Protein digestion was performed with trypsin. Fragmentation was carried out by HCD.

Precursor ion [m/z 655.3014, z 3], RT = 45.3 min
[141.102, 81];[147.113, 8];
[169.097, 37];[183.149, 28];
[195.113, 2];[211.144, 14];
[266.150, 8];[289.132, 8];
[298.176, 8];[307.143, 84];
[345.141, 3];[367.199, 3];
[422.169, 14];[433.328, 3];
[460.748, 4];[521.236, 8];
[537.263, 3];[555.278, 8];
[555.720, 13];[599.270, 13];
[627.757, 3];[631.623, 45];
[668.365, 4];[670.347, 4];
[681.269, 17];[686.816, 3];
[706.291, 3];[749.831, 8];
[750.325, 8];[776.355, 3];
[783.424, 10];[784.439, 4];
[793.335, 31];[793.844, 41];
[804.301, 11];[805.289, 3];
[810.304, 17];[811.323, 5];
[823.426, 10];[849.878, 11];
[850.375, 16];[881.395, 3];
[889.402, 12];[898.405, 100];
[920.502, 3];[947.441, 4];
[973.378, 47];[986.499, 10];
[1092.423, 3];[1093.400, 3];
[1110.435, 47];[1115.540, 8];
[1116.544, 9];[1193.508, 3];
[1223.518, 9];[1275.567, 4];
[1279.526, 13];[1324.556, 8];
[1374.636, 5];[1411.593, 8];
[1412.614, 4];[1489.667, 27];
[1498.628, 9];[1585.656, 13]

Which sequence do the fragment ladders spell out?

The neutral mass calculated from the precursor m/z 655.3014 and charge 3+ is 1962.882 Da.

Beginning at water plus a proton (19.018), read the y ions from the C-terminus:
y1 147.113: +128.095 = K
y2 307.143: +160.030 = C(+57.02)
y3 422.169: +115.026 = D
y4 521.236: +99.067 = V
y5 681.269: +160.033 = C(+57.02)
y6 810.304: +129.035 = E
y7 973.378: +163.074 = Y
y8 1110.435: +137.057 = H
y9 1223.518: +113.083 = L/I
y10 1324.556: +101.038 = T
y11 1411.593: +87.037 = S
y12 1498.628: +87.035 = S
y13 1585.656: +87.028 = S
Delta mass, final y ion to intact peptide (MH+): 378.23 = residues left unassigned

For the b series, read from the N-terminus and start from a proton (1.007):
b2 169.097: +168.090 = a gap that may be A + P (this step gives no order)
b3 266.150: +97.053 = P

Joining the ladders at b 266.150 and y 1585.656: 113.09 = L/I

Result: [168.090 Da]PLSSSTLHYEC[+57.0215]VDC[+57.0215]K, incomplete where a mass is shown. L = Leu or Ile.

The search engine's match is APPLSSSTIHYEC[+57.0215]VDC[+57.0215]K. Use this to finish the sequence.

AP weighs 168.090, for the gap of 168.090.
Whole peptide: calculated 1962.882 Da, measured 1962.882.

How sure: 0.99
Fragment assignments:
mz,ion
141.102,a2
147.113,y1
169.097,b2
183.149,internal-PL-CO
195.113,internal-PP
211.144,internal-PL
266.150,b3
289.132,y2-H2O
298.176,internal-PLS
307.143,y2
422.169,y3
521.236,y4
555.720,y8²⁺
599.270,y15³⁺
631.623,y16³⁺
681.269,y5
793.335,y13²⁺
810.304,y6
849.878,y14²⁺
850.375,y14²⁺ isotope
889.402,y15-H2O²⁺
898.405,y15²⁺
973.378,y7
1092.423,y8-H2O
1093.400,y8-NH3
1110.435,y8
1223.518,y9
1324.556,y10
1411.593,y11
1498.628,y12
1585.656,y13